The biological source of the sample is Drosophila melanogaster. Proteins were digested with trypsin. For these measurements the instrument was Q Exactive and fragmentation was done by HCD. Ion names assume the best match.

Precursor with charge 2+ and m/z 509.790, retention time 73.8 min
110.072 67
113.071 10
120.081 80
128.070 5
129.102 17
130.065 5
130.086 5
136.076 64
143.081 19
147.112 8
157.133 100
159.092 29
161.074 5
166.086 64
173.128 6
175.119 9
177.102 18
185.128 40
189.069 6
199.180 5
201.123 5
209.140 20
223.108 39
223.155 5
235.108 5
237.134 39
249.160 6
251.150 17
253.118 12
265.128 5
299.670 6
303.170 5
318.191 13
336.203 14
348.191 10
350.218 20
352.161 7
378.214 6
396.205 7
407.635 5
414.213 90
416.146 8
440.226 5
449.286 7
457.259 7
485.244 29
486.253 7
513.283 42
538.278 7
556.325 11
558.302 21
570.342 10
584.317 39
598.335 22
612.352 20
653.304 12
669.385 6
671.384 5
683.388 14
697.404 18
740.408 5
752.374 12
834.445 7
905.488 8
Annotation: H immonium (110.07), F immonium (120.08), Y immonium (136.08), a2 (157.13), y1 (166.09), b2 (185.13), int HV-CO (209.14), y2 (223.11), int IH-CO (223.16), int AY (235.11), int HV (237.13), int IH (251.15), b5^2 (299.67), int HVV (336.20), b3 (348.19), int IHV (350.22), int YIH (414.21), int IHVV (449.29), int YIHV (513.28), y5 (558.30), a5 (570.34), b5 (598.34), y6 (671.38), b6 (697.40), y7 (834.45), y8 (905.49)
Sequences that fit:
1. LAYIHVVGF 0.99
PTMs: none
Elemental formula: C51H75N11O11
Calculated mass: 1017.5648 Da
Bonds covered: 8 of 8
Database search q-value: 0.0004
Protein's organism: Drosophila melanogaster
Peptide ends: one end was not made by the enzyme
Order taken from the database: none